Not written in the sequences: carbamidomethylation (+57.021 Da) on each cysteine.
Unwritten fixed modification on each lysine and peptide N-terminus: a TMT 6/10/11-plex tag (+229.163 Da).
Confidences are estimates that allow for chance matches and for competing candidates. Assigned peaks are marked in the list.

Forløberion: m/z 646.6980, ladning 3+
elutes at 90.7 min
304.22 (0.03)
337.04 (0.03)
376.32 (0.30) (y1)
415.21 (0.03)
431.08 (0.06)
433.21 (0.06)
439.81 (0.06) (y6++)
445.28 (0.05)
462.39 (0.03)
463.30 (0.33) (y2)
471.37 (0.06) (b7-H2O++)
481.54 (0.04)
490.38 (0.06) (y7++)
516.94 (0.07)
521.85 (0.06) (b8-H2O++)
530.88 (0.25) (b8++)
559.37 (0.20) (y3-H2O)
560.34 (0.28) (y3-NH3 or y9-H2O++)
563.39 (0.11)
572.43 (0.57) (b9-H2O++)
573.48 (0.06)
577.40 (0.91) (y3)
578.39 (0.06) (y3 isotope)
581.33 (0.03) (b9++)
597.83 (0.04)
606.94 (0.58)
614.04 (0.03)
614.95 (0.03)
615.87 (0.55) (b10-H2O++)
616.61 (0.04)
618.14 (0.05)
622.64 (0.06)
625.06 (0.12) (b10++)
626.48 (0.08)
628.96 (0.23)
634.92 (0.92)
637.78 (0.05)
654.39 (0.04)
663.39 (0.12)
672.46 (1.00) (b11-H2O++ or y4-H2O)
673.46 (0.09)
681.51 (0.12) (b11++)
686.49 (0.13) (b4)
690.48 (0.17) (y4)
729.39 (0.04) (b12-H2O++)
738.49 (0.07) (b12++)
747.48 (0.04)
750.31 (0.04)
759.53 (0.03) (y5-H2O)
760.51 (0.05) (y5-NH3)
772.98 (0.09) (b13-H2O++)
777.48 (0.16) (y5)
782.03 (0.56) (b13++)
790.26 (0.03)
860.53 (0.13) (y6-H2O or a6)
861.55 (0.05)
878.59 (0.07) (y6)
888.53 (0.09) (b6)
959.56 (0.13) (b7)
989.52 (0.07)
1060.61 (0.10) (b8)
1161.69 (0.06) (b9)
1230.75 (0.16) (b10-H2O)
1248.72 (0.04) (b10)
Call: ETLLN[Deamidated]SATTSLNSK, 0.95
Mods: deamidation on N5
Calculated monoisotopic mass: 1937.0723 Da
Mass error: -0.1 ppm
Intensity explained: 69%
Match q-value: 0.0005
Protein: T-complex protein 1 subunit delta (CCT4, P50991)
Location: 161-174
Taxon: Homo sapiens
Precursor neutral mass: 1937.072 Da
Order taken from the database: E1-L4, N5-S6

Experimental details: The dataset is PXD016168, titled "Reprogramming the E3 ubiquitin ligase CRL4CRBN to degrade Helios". The sample comes from Homo sapiens. Conditions of this sample: run type: fraction series; strain: Jurkat; material: cells; health: T-cell acute lymphoblastic leukemia cell line; time: 4 hours; tmt channels: vehicle (DMSO) x3, ALV1 1 µM, ALV2 1 µM; fraction: 23. Proteins were cut into peptides with trypsin. Which instrument and fragmentation? Orbitrap Fusion Lumos and CID. Fragment tolerance: 0.5 m/z.